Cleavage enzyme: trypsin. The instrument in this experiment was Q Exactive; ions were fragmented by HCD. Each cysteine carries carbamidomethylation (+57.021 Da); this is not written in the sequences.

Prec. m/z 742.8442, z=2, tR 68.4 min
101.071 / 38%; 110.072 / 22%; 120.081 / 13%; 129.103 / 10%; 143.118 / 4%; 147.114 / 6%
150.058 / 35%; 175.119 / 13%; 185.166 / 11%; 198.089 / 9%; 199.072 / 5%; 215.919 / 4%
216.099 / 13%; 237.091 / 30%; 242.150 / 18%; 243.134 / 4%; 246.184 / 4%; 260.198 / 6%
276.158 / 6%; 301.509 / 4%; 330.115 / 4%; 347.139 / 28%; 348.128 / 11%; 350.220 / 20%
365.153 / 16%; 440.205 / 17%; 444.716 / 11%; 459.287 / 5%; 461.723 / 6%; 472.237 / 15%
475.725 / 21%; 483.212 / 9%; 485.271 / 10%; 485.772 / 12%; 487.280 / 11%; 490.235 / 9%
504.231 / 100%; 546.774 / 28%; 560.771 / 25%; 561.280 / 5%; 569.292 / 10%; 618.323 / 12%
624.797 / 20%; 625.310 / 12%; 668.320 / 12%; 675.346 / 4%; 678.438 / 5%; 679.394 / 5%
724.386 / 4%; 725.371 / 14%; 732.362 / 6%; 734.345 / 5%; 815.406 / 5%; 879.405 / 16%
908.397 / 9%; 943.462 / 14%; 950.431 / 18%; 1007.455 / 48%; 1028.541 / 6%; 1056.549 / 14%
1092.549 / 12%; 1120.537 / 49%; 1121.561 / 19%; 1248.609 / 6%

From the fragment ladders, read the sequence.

Precursor neutral mass is 1483.674 Da (m/z 742.8442, charge state 2+).

The y ions, taken from the C-terminus, build up from water plus a proton (19.018):
y1 150.058: +131.040 = M
y2 237.091: +87.033 = S
y3 365.153: +128.062 = Q
Last y -> MH+ (whole peptide): 1119.53 = a gap of unknown composition

b fragments, read from the N-terminus, starting with one proton (1.007):
b ion 350.220: +349.213 = a gap of unknown composition
b ion 487.280: +137.060 = H
b ion 618.323: +131.043 = M
b ion 675.346: +57.023 = G
b ion 732.362: +57.016 = G
b ion 879.405: +147.043 = M(+15.99)
b ion 950.431: +71.026 = A
b ion 1007.455: +57.024 = G
b ion 1120.537: +113.082 = L/I
b ion 1248.609: +128.072 = Q
MH+ - H2O - last b ion: 218.06 = perhaps A + M(+15.99), or M + S (order unknown)

These steps get as far as {349.213}HMGGM[Oxidation]AGLQSM, leaving the gaps open. Any L could be I.

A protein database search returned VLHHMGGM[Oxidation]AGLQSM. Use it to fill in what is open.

Gap 349.213 -> VLH (349.211)
Calculated mass 1483.673 Da; observed 1483.674 Da.

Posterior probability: 0.99
Peak annotations:
150.06,y1
237.09,y2
365.15,y3
350.22,b3
487.28,b4
618.32,b5
675.35,b6
732.36,b7
879.41,b8
440.21,b8^2
950.43,b9
475.73,b9^2
1007.46,b10
504.23,b10^2
1120.54,b11
560.77,b11^2
1248.61,b12
624.80,b12^2
668.32,b13^2
347.14,y3-H2O
348.13,y3-NH3
815.41,b8-CH4SO
943.46,b10-CH4SO
1056.55,b11-CH4SO
185.17,a2
459.29,a4
1092.55,a11
734.35,precursor-NH3^2
198.09,internal QS-H2O
216.10,internal QS
242.15,internal LQ
101.07,Imm-Q
110.07,Imm-H